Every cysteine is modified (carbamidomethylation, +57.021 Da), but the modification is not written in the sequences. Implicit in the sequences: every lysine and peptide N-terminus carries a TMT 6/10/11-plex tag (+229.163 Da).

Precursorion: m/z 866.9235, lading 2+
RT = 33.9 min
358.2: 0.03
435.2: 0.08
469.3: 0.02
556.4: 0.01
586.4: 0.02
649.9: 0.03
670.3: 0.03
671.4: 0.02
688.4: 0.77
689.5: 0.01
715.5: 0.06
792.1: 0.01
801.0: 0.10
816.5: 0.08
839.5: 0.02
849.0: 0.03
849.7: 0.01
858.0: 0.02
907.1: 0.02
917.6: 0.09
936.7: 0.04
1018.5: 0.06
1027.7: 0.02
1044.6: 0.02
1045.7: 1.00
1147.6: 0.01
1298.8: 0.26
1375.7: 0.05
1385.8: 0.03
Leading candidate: QPMETTQPGVSQSN - firm
PTMs: only the fixed ones; Calculated mass: 1731.8301 Da; Error: +1.4 ppm; Share of listed intensity explained: 88%
Ion assignments:
- y4, 435.2
- y7, 688.4
- y10, 1018.5
- y13, 1375.7
- b1, 358.2
- b3, 586.4
- b4, 715.5
- b7, 1045.7
- b10, 1298.8
- b11, 1385.8
- y7-18, 670.3
- b7-18, 1027.7
- y8 or b5, 816.5
- b6 or y9, 917.6
- y7+i, 689.5

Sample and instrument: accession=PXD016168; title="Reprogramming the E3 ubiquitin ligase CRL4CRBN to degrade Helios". Source species: Homo sapiens. Conditions of this sample: run type: fraction series; strain: Jurkat; material: cells; health: T-cell acute lymphoblastic leukemia cell line; time: 4 hours; tmt channels: vehicle (DMSO) x3, ALV1 1 µM, ALV2 1 µM; fraction: 20. Digestion enzyme: trypsin. Fragmentation: CID; instrument: Orbitrap Fusion Lumos. Expect fragment mass errors of up to 0.5 m/z.